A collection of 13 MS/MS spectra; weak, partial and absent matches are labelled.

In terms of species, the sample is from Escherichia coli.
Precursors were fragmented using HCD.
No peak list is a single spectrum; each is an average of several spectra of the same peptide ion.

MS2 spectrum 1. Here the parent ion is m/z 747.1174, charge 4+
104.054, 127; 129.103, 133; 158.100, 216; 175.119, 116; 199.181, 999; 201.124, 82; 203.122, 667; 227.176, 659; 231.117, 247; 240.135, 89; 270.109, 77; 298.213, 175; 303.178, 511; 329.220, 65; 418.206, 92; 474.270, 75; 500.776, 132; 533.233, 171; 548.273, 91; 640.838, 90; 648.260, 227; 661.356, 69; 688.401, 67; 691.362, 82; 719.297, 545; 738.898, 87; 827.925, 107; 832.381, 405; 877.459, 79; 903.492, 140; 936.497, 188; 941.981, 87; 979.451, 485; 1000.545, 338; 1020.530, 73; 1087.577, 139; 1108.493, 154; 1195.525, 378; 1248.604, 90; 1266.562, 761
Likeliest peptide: MVLETGEHPGTLKDMVC[+57.0215]SPGGTTIEAVR
Assignment confidence: 90%
Lower-ranked matches: none found
Peak annotations: Imm-M (104.054), y1 (175.119), a2 (203.122), b2 (231.117), y4 (474.270), y10++ (500.776), y6 (688.401), y9 (903.492), y10 (1000.545), y11 (1087.577), y24-NH3++ (1248.604)

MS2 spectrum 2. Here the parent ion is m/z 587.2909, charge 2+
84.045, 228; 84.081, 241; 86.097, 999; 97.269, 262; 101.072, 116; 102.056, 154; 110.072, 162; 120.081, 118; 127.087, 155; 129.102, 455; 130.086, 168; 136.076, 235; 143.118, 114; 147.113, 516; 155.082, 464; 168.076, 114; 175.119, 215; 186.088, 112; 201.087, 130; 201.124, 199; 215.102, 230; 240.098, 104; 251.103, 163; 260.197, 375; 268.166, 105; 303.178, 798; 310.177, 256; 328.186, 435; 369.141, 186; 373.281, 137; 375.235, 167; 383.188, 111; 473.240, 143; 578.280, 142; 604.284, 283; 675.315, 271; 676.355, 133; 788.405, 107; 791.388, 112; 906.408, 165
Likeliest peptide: PGIDDSVDLSR
Assignment confidence: 99%
Lower-ranked matches: none found
Peak annotations: Imm-L/I (86.097), a2 (127.087), b2 (155.082), y1 (175.119), b3 (268.166), internal VDL (328.186), y3 (375.235), b4 (383.188), y4-NH3 (473.240), prec-H2O++ (578.280), y6 (676.355), y7 (791.388), y8 (906.408)

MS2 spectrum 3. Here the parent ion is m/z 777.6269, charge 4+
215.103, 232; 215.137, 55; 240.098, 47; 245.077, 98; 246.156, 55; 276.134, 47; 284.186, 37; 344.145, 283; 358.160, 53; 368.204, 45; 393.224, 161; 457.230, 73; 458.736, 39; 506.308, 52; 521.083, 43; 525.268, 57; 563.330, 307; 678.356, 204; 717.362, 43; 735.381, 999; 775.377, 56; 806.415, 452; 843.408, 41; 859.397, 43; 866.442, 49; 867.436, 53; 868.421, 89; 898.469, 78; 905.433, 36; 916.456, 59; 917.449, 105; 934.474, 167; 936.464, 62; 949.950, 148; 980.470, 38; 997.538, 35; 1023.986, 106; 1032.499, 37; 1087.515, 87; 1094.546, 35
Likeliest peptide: VDEIATDVDK[+58.0055]TPHAWYFQQAGNGIFAR
Assignment confidence: 90%
Lower-ranked matches: none found
Peak annotations: b2 (215.103), internal DE (245.077), y2 (246.156), internal FQ (276.134), b3 (344.145), internal DEI (358.160), y3 (393.224), b4 (457.230), y9-NH3++ (458.736), y4 (506.308), y5 (563.330), y18+++ (717.362), b8 (843.408), y9-NH3 (916.456)

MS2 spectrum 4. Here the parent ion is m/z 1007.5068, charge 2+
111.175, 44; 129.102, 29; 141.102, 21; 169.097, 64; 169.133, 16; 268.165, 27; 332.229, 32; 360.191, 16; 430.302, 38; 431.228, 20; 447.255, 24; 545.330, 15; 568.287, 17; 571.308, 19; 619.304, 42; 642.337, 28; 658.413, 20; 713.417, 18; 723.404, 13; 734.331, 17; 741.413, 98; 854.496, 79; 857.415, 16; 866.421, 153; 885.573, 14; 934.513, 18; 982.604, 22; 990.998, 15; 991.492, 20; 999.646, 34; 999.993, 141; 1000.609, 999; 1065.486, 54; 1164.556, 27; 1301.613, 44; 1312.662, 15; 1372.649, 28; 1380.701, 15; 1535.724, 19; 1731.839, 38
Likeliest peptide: APVPVYAHVSM[+15.9949]INGDDGKK
Assignment confidence: 90%
Lower-ranked matches: none found
Peak annotations: y1-H2O (129.102), a2 (141.102), b2 (169.097), b3 (268.165), y3 (332.229), y4 (447.255), y6 (619.304), b9 (934.513)

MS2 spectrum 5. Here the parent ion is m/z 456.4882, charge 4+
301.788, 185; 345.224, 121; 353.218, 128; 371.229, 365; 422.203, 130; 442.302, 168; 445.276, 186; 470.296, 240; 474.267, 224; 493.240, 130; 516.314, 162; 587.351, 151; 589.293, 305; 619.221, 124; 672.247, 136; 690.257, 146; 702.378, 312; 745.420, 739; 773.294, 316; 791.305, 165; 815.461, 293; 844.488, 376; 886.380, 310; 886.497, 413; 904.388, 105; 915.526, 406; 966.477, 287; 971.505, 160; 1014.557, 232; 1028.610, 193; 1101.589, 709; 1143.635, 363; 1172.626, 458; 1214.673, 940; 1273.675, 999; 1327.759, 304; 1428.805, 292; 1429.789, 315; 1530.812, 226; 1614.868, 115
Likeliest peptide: IVTGVTAS[+79.9663]QALLDEAVR
Assignment confidence: 45%
Lower-ranked matches: IVTGVT[+79.9663]ASQALLDEAVR (45%); IVT[+79.9663]GVTASQALLDEAVR (10%)
Peak annotations under the best match: y3 (345.224), b4-H2O (353.218), b4 (371.229), a5 (442.302), b5 (470.296), y4 (474.267), y5 (589.293), y6 (702.378), y7 (815.461), y8 (886.497), y9 (1014.557)

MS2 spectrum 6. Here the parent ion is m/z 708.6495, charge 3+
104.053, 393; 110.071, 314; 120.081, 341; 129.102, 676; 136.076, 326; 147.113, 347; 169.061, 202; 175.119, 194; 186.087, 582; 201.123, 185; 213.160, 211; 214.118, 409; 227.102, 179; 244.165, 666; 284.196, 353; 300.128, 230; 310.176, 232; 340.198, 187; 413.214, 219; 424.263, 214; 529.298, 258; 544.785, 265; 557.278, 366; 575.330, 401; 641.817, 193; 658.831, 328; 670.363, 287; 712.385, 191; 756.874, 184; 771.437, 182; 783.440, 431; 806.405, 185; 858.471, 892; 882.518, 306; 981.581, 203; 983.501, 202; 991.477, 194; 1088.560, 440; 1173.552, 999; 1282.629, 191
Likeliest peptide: MSCMNCSDGDVVVLISHTGR
Assignment confidence: 90%
Lower-ranked matches: none found
Peak annotations: Imm-M (104.053), Imm-H (110.071), y1 (175.119), y5 (557.278), y6 (670.363), y7 (783.440), y8 (882.518), y9 (981.581)

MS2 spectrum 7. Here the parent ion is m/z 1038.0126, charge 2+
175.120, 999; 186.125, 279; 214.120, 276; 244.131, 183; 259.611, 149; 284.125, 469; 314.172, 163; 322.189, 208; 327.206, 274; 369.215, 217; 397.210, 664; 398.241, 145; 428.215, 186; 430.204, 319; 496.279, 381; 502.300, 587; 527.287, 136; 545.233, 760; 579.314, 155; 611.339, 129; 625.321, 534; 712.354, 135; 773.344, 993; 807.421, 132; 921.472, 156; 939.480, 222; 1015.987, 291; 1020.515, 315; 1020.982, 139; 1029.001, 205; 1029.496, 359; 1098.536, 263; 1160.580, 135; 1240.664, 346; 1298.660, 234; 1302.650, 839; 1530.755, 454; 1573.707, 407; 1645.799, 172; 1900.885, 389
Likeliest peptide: NVLAESYTVSDDGITYTVK
Assignment confidence: 60%
Lower-ranked matches: NVLAESYTVSDDGLTYTVK (25%)
Peak annotations under the best match: a2 (186.125), b2 (214.120), internal LAE (314.172), b3 (327.206), b4 (398.241), b5 (527.287), y5 (611.339), prec-H2O++ (1029.001), prec-NH3++ (1029.496), y10 (1098.536), y12 (1298.660), y14-H2O (1530.755)

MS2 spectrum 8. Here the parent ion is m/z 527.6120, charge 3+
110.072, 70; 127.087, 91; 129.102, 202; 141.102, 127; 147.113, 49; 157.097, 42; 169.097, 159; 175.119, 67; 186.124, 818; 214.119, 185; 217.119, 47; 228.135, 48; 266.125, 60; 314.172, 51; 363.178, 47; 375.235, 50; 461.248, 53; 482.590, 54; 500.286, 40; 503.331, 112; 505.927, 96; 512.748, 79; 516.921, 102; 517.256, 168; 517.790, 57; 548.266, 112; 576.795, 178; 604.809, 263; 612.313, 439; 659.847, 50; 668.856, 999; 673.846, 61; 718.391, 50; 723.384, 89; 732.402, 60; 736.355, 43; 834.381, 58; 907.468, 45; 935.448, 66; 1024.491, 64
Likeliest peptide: NVLAKC[+57.0215]YGGDISRK
Assignment confidence: 90%
Lower-ranked matches: none found
Peak annotations: y1-H2O (129.102), y1 (147.113), a2 (186.124), b2 (214.119), y4 (503.331), y7 (732.402)

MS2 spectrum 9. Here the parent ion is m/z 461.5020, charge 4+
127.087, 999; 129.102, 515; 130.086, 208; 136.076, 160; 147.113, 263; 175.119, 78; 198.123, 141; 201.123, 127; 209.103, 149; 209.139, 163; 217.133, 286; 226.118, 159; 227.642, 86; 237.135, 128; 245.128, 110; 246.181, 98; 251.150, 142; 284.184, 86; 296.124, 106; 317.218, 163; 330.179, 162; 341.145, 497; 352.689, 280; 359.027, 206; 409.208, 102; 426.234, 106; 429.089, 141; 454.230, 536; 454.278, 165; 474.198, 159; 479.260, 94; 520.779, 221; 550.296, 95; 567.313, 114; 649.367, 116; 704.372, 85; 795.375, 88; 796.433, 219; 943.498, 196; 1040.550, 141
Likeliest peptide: [+57.0215]-PADIIHVPFNDLHAVK
Assignment confidence: 98%
Lower-ranked matches: none found
Peak annotations: a1 (127.087), y1-H2O (129.102), y1-NH3 (130.086), y1 (147.113), a2 (198.123), internal HA (209.103), internal HV-CO (209.139), internal PF-CO (217.133), b2 (226.118), y4++ (227.642), internal HV (237.135), internal PF (245.128), y2 (246.181), internal IH (251.150), y5++ (284.184), y3 (317.218), b3 (341.145), b6++ (352.689), y11+++ (426.234), b4 (454.230), y4 (454.278), internal PFND (474.198), internal DIIH (479.260), y9++ (520.779), b5 (567.313), b6 (704.372), y7 (796.433), y8 (943.498), y9 (1040.550)

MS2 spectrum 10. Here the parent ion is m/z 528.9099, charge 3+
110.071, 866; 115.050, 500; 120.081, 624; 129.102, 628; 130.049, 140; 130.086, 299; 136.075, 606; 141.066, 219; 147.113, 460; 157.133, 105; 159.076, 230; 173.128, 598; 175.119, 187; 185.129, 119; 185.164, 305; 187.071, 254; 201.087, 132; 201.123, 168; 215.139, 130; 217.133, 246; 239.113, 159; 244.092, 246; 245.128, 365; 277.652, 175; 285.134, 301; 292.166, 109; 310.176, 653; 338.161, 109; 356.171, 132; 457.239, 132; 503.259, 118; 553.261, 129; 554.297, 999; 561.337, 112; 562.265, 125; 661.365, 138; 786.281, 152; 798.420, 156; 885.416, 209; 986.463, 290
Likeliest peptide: GGEAFHTGC[+58.0055]IPFYK
Assignment confidence: 99%
Lower-ranked matches: none found
Peak annotations: Imm-H (110.071), b2 (115.050), Imm-F (120.081), y1-H2O (129.102), y1-NH3 (130.086), Imm-Y (136.075), internal TG-H2O (141.066), y1 (147.113), internal TG (159.076), internal GE (187.071), internal EA (201.087), internal PF-CO (217.133), internal HT (239.113), b3 (244.092), internal PF (245.128), y4++ (277.652), internal FH (285.134), y2-H2O (292.166), y2 (310.176), internal AFH (356.171), y3 (457.239), y9-H2O++ (553.261), y4 (554.297), y9++ (562.265), y7 (885.416), y8 (986.463)

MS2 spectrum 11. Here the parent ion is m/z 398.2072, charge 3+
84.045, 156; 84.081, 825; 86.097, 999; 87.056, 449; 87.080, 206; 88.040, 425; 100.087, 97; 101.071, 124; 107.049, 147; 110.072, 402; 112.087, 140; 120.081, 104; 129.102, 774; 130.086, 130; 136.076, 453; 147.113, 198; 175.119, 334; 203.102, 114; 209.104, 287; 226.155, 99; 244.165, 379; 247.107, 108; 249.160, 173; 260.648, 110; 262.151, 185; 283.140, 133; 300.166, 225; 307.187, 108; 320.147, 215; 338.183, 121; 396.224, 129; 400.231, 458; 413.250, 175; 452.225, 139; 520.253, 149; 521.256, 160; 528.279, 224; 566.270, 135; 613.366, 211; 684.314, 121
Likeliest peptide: KGNLDVNNYR
Assignment confidence: 99%
Lower-ranked matches: none found
Peak annotations: Imm-K-NH3 (84.081), Imm-L/I (86.097), Imm-N (87.056), Imm-D (88.040), Imm-R-NH3 (112.087), Imm-Y (136.076), y1 (175.119), b3-NH3 (283.140), b3 (300.166), y2 (338.183), b4-NH3 (396.224), b4 (413.250), y3 (452.225), b5 (528.279), y4 (566.270)

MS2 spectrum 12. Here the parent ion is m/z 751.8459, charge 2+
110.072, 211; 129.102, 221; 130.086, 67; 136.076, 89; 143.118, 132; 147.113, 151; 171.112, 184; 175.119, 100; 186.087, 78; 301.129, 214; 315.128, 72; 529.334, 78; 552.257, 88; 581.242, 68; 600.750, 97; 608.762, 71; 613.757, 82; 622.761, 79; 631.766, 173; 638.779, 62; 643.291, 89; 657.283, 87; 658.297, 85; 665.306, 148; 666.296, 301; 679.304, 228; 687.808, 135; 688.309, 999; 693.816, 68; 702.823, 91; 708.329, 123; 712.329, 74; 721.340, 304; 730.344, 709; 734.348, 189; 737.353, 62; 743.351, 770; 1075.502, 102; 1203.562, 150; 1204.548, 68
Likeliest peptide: YHQWMNELPER
Assignment confidence: 60%
Lower-ranked matches: something unlisted (40%)
Peak annotations: Imm-H (110.072), Imm-Y (136.076), y1 (175.119), b2 (301.129), prec-NH3++ (743.351)

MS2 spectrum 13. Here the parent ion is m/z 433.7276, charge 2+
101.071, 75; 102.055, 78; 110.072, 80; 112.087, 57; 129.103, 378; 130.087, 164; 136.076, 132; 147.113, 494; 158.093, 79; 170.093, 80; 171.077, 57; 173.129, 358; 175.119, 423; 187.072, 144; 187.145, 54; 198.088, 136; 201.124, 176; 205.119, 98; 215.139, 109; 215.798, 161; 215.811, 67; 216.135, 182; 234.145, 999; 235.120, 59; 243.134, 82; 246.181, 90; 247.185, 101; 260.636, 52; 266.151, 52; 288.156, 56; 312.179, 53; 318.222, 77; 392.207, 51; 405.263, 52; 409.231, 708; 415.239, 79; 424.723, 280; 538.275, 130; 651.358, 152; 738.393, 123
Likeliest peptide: QSLEPHR
Assignment confidence: 99%
Lower-ranked matches: none found
Peak annotations: a1 (101.071), Imm-E (102.055), Imm-H (110.072), Imm-R-NH3 (112.087), y1-NH3 (158.093), y1 (175.119), b2-H2O (198.088), y4-H2O++ (260.636), y2 (312.179), y3-NH3 (392.207), y3 (409.231), prec-H2O++ (424.723), y4 (538.275), y5 (651.358), y6 (738.393)